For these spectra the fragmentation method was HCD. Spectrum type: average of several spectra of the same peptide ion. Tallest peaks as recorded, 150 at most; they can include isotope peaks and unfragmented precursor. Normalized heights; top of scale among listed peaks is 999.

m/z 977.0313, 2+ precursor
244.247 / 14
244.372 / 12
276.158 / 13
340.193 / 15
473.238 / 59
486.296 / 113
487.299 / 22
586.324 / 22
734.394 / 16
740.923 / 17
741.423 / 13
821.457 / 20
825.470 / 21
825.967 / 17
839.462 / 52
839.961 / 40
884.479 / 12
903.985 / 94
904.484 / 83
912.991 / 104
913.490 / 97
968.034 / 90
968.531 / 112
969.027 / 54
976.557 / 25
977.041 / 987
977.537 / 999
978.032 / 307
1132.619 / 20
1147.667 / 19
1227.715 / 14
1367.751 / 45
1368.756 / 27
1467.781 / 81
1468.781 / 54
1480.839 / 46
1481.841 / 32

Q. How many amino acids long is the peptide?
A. Residue count: 18.

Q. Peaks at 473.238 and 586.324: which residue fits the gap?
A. The spacing comes out at 113.086. That corresponds to leucine or isoleucine (L/I), residue mass 113.084.

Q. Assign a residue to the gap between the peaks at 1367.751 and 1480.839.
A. The peaks are 113.088 apart, matching leucine or isoleucine (L/I) with residue mass 113.084.

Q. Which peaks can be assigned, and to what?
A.
276.16	y2
486.30	y4
821.46	y7
1147.67	y10
1367.75	y12
1480.84	y13
740.92	y13(2+)
884.48	y16(2+)
912.99	y17(2+)
473.24	b5
586.32	b6
1132.62	b11
1467.78	b14
734.39	b14(2+)
839.46	b16(2+)
903.99	b17(2+)
968.03	p-H2O(2+)
977.04	p(2+)
340.19	PLE internal
487.30	y4 13C
741.42	y13(2+) 13C
839.96	b16(2+) 13C
904.48	b17(2+) 13C
913.49	y17(2+) 13C
968.53	p-H2O(2+) 13C
969.03	p-H2O(2+) 13C2
977.54	p(2+) 13C
978.03	p(2+) 13C2
1368.76	y12 13C
1468.78	b14 13C
1481.84	y13 13C

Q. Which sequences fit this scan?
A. KGATDIGYGLRPTHPLEK
P(correct): 0.99

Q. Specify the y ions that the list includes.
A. y2, y4, y7, y10, y12, y13, y16 and y17.

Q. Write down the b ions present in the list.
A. b5, b6, b11, b14, b16 and b17.